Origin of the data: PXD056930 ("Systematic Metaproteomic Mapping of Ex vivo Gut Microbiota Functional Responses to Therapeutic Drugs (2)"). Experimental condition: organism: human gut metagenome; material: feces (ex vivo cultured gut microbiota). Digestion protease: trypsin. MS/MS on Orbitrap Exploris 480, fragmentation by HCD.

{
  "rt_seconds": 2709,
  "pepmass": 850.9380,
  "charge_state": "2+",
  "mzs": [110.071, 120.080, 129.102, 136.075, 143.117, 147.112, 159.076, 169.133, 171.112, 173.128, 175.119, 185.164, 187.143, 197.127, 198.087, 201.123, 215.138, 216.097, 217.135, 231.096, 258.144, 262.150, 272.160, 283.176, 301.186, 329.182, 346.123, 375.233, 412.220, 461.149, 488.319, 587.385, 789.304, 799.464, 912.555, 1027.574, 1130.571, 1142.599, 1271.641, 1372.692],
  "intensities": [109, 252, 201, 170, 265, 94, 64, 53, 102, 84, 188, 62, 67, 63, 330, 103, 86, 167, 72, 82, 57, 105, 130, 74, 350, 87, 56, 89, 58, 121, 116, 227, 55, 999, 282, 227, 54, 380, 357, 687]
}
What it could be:
  ASGITEDDIPDVLLSR (99%)
Molecular formula: C72H121N19O28
Mass error: -0.8 ppm
Matched intensity: 83%
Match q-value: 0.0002
Observed mass: 1699.861 Da
Order not shown by the fragments: A1-S2, P10-D11
Peaks accounted for: [(143.117, "GI-CO internal"), (159.076, "b2"), (171.112, "GI internal"), (173.128, "LS-CO internal"), (175.119, "y1"), (187.143, "IT-CO internal"), (197.127, "IT-H2O internal"), (198.087, "b3-H2O"), (201.123, "LS internal"), (215.138, "IT internal"), (216.097, "b3"), (231.096, "TE internal"), (258.144, "SGI internal"), (262.150, "y2"), (272.160, "GIT internal"), (301.186, "a4"), (329.182, "b4"), (346.123, "TED internal"), (375.233, "y3"), (412.220, "b5-H2O"), (461.149, "TEDD internal"), (488.319, "y4"), (587.385, "y5"), (799.464, "y7"), (912.555, "y8"), (1027.574, "y9"), (1142.599, "y10"), (1271.641, "y11"), (1372.692, "y12")]